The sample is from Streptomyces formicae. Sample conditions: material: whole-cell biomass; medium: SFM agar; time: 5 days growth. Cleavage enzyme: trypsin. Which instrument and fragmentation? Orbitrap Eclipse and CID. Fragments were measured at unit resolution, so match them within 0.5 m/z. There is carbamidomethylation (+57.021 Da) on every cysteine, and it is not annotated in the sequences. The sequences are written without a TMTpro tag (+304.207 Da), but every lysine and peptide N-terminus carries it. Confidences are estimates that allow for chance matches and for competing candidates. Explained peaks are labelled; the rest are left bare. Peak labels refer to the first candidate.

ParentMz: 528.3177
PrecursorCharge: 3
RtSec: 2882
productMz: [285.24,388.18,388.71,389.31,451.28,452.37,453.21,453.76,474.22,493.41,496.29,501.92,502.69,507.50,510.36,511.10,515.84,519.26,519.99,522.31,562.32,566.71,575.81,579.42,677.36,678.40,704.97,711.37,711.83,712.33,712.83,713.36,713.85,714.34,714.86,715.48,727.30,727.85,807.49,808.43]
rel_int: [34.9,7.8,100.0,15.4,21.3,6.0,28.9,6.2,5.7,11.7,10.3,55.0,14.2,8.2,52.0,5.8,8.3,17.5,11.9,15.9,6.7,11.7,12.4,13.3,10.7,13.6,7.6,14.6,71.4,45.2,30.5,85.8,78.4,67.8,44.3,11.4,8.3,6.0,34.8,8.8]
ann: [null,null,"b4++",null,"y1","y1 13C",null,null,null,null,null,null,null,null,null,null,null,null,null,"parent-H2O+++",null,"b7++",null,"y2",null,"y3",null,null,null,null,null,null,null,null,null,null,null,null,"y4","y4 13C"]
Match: RSLDEVQK, almost certain, 98%
Modified residues: only the fixed ones
Molecular formula: C56[13C]14H121N15[15N]4O21
Precursor mass error: -1.4 ppm
Matched intensity: 22%
Backbone bonds with an ion: 4 of 7
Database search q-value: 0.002
Cleavage: one end was not made by the enzyme
Order not shown by the fragments: R1-D4